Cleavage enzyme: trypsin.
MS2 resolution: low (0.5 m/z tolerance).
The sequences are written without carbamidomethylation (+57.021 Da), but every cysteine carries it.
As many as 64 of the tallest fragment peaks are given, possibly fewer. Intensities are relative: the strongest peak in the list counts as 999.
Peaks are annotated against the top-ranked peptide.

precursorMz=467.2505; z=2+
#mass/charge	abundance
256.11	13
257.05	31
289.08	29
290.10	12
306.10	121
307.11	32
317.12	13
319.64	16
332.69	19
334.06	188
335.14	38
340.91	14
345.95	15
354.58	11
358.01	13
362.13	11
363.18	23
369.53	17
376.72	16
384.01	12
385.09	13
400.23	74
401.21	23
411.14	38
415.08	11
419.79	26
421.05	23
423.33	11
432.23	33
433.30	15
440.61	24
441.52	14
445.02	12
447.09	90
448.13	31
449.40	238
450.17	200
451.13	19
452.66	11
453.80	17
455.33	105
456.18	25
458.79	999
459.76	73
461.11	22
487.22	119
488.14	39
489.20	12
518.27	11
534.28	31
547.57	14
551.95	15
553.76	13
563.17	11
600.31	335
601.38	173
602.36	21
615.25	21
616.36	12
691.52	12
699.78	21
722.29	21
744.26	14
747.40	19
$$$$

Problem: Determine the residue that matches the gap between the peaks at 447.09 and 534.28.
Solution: The observed gap, 87.19, agrees with the residue mass of serine (S), 87.03.

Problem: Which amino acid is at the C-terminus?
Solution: R = arginine.

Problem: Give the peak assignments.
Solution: 400.23 y4, 487.22 y5, 600.31 y6, 334.06 b2, 447.09 b3, 534.28 b4, 306.10 a2, 401.21 y4+i, 448.13 b3+i, 488.14 y5+i, 601.38 y6+i

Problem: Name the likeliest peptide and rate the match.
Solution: WFLSPAGR
Probability correct: 90%

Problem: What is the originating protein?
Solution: Small ribosomal subunit protein bS18c (CHLRE_09g388282v5, A0A2K3DDW6), residues 256 to 263.